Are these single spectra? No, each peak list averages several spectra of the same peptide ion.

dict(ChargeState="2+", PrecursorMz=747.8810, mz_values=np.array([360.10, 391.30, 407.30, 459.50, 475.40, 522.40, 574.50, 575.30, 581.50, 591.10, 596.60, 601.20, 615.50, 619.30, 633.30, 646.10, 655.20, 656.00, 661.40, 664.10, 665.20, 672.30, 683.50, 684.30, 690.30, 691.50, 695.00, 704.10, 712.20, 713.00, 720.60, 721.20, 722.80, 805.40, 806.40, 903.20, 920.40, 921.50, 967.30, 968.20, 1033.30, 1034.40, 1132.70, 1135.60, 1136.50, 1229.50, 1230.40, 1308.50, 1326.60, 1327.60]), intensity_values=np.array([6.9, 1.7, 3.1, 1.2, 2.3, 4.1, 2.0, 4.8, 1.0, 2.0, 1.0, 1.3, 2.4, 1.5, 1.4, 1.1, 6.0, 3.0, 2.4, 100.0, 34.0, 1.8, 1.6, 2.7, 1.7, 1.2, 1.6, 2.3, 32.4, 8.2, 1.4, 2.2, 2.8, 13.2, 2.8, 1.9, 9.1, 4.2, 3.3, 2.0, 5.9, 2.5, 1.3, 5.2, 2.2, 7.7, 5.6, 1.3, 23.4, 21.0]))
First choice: APPPVIDGSSVDANR (0.99)
Mods: none
Calculated mass: 1493.7474 Da
Intensity explained: 70%
Protein match: L-pipecolate oxidase (fap1, O43029)
Protein positions: 37-51
Organism: Schizosaccharomyces pombe
Residues whose order the peaks leave open: P4-V5, G8-S9, S10-V11, A13-R15
Labelled peaks: y3 at 360.10 | y4 at 475.40 | y6 at 661.40 | y8 at 805.40 | y9 at 920.40 | y10 at 1033.30 | y12 at 1229.50 | y12^2 at 615.50 | y13 at 1326.60 | y13^2 at 664.10 | y14^2 at 712.20 | b6 at 575.30 | b7 at 690.30 | b12 at 1135.60 | y10 isotope at 1034.40 | b12 isotope at 1136.50 | y12 isotope at 1230.40 | y13 isotope at 1327.60

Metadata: The sample analysed here came from Schizosaccharomyces pombe. Acquired with CID fragmentation. Fragments were measured at unit resolution, so match them within 0.5 m/z.